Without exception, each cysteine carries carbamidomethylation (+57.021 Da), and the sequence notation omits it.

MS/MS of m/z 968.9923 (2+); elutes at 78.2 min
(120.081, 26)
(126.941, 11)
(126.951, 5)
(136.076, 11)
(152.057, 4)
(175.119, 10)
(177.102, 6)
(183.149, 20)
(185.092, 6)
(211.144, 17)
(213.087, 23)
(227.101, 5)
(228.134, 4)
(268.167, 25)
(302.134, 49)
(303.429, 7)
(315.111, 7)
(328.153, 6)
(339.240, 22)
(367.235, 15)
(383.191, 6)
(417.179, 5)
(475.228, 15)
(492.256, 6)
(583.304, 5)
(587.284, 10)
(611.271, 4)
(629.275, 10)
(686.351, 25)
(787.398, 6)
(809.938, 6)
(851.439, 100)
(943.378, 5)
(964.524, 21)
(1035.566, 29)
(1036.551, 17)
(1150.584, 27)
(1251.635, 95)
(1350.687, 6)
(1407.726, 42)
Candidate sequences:
* GFDPLGVTDALPVYW[+31.9898]VR | 85%
Modifications: dioxidation on W15
Error: -1.6 ppm
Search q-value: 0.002
Precursor neutral mass: 1935.970 Da
Residues whose order the peaks leave open: G1-P4, P12-Y14, W15-V16
Marked peaks: Imm-F at 120.081 | Imm-Y at 136.076 | y1 at 175.119 | a2 at 177.102 | internal-PL-CO at 183.149 | internal-DP-CO at 185.092 | internal-PL at 211.144 | internal-DP at 213.087 | internal-PLG at 268.167 | internal-PLGV at 367.235 | internal-DPLG at 383.191 | b4 at 417.179 | y3-NH3 at 475.228 | y3 at 492.256 | internal-PLGVTD at 583.304 | b6 at 587.284 | b7 at 686.351 | b8 at 787.398 | y6 at 851.439 | y7 at 964.524 | y8 at 1035.566 | y9 at 1150.584 | y10 at 1251.635 | y12 at 1407.726

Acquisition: The proteins were cleaved with trypsin. Precursors were fragmented using HCD.